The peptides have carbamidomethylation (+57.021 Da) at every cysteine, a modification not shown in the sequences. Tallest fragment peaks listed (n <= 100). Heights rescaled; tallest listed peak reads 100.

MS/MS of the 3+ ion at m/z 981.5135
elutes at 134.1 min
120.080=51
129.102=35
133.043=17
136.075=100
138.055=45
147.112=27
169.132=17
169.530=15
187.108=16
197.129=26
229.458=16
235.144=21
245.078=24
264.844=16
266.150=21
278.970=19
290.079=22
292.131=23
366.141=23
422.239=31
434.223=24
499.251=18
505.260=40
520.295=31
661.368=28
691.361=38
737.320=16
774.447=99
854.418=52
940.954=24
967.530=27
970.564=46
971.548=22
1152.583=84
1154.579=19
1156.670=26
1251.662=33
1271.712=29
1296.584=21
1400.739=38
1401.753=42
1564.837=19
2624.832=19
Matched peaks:
y1-H2O+: 129.10
immonium Y: 136.08
y1+: 147.11
internal-PV-CO: 169.13
internal-VS: 187.11
internal-PV: 197.13
internal-DE: 245.08
y4+: 434.22
y5+: 505.26
b9-H2O++: 520.30
b5+: 661.37
y7+: 691.36
b6+: 774.45
y8+: 854.42
b8+: 970.56
y11+: 1152.58
b10+: 1156.67
y12+: 1251.66
b11+: 1271.71
b12+: 1400.74
b12+ iso1: 1401.75
Possible peptides: {"EYRVILPVSVDEYQVGQLYSVAEASK": 0.99}
PTMs: none
Elemental formula: C133H208N32O43
Error: +3.9 ppm
Cleavages seen: 13 of 25
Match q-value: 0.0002
From protein: Phosphatidylinositol transfer protein alpha isoform (PITPNA, Q00169)
Residues: 6-31
Organism: Homo sapiens
Observed mass: 2941.519 Da
Residues whose order the peaks leave open: E1-I5, P7-V8, S9-V10, Y13-Q14, G16-L18, S20-V21, E23-S25

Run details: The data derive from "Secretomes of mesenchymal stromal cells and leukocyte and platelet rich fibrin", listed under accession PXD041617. This one is from Homo sapiens. The sample: material: L-PRF conditioned medium; extract: conditioned medium, 3 kDa ultrafiltration. Digestion: trypsin. The peptide ions were fragmented by HCD; the mass spectrometer was LTQ Orbitrap Elite.